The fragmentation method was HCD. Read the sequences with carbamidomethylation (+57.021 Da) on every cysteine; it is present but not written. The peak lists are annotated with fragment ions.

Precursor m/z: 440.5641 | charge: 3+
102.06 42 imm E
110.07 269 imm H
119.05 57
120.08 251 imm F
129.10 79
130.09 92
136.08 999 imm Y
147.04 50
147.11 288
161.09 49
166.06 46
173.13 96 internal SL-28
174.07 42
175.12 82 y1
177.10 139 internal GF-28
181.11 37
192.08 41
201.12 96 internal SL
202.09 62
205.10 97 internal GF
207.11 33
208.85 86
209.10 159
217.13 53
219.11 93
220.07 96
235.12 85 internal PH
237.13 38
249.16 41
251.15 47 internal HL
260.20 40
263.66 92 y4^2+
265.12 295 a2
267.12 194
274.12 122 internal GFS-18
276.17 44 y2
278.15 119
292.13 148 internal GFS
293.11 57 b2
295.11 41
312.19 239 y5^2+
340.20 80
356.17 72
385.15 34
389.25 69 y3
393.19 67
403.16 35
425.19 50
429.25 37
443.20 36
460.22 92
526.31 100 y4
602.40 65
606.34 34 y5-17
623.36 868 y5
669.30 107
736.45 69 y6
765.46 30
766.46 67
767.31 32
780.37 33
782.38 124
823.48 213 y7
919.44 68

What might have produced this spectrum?
YEGFSLPHLTR
Estimated probability: 99%

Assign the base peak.
At m/z 136.08: imm Y, corresponding to the immonium ion of tyrosine.

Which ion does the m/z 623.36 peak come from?
Assignment for m/z 623.36: y5, i.e. the last 5 residues (PHLTR), charge 1+.

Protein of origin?
Actin-related protein 2 (ACTR2, P61160), residues 170 to 180.